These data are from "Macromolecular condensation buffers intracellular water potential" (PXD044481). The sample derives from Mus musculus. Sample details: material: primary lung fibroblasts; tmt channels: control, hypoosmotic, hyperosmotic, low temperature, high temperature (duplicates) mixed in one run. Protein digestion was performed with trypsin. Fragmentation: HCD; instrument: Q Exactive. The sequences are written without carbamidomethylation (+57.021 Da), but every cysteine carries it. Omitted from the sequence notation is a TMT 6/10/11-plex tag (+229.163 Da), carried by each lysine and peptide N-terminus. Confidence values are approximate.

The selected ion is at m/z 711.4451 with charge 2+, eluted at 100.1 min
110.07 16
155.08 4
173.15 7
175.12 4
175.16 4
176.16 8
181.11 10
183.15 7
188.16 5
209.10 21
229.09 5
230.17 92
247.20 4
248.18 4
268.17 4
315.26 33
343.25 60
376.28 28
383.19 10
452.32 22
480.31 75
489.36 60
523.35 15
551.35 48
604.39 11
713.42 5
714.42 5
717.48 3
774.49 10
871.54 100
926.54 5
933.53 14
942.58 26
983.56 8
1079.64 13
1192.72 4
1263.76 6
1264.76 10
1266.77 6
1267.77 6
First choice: LHAPGLDLK 99%
PTMs: only the fixed ones | Precursor error: -3.6 ppm | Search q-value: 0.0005 | From protein: AHNAK nucleoprotein (Ahnak, E9Q616) | Position in protein: 5104-5112 | Species: Mus musculus
Fragment assignments: y6 at 871.54; intact tag at 230.17; b2 at 480.31; y2 at 489.36; b1 at 343.25; b3 at 551.35; a1 at 315.26; y1 at 376.28; y7 at 942.58; a2 at 452.32; internal HA at 209.10; immonium H at 110.07; a3 at 523.35; b7 at 933.53; y8 at 1079.64; y3 at 604.39; internal PGLD at 383.19; internal HA-CO at 181.11; y5 at 774.49; internal PGL at 268.17; internal PG at 155.08